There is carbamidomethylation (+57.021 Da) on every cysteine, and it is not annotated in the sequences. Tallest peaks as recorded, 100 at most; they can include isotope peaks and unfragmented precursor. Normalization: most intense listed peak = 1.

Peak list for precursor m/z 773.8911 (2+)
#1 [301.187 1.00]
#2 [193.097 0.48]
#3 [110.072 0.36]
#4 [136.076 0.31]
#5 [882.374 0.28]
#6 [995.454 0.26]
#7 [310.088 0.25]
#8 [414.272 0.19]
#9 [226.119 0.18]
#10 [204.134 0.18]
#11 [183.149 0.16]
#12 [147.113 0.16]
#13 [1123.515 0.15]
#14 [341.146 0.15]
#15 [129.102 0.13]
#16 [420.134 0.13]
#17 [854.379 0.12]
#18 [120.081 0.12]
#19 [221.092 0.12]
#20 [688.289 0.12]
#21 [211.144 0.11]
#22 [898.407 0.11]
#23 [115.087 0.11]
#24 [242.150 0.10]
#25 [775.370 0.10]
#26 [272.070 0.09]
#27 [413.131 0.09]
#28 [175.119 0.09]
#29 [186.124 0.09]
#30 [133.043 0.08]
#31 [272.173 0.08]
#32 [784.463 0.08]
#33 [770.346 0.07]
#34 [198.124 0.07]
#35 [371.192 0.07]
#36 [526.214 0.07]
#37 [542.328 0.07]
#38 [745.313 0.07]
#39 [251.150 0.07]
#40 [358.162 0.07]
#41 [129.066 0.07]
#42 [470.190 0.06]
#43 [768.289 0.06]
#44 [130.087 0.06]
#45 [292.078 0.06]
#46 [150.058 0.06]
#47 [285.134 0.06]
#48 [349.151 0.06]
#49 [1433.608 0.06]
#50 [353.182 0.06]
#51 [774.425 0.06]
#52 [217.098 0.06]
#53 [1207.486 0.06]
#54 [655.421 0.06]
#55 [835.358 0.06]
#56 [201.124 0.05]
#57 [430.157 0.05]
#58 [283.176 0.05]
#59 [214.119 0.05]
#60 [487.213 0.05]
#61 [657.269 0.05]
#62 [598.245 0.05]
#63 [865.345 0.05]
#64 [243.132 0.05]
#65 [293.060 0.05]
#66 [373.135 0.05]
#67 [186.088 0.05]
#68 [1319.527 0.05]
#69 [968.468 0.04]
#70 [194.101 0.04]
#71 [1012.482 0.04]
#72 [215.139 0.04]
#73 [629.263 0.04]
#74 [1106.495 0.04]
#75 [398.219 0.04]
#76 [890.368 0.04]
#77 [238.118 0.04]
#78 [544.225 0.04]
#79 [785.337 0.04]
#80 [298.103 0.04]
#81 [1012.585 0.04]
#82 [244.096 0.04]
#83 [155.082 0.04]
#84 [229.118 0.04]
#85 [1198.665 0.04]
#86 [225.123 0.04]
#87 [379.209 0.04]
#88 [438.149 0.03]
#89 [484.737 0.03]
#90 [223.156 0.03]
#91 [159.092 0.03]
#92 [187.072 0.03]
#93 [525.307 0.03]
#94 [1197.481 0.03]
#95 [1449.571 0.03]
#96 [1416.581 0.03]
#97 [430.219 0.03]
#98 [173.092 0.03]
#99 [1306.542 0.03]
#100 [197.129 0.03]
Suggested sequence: GYQGEDIEIQLPGK (prob. 0.99)
Calculated mass: 1545.7675 Da
Precursor error: +0.1 ppm
Cleavages seen: 9 of 13
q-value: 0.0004
Annotation:
mz,ion
129.102,y1-H2O
130.087,y1-NH3
136.076,Imm-Y
147.113,y1
186.124,y2-H2O
193.097,a2
194.101,a2 M+1
204.134,y2
221.092,b2
283.176,y3-H2O
301.187,y3
349.151,b3
353.182,EIQ-H2O internal
358.162,EDI internal
371.192,EIQ internal
414.272,y4
430.157,QGED internal
525.307,y5-NH3
542.328,y5
655.421,y6
745.313,b7-H2O
784.463,y7

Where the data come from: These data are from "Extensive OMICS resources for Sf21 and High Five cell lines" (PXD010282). The study covers Spodoptera frugiperda and Trichoplusia ni. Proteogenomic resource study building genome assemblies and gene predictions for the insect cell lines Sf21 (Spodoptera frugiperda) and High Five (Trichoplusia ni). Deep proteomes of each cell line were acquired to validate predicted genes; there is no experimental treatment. Sample details: strain: Sf21; material: cells; extract: tryptic peptides, high pH reversed-phase prefractionated; method: MaxQuant Andromeda peak list, HCD FTMS. Proteins were cut into peptides with trypsin. Peaks come from MaxQuant's processed lists, in which most multiply charged fragments are given as 1+.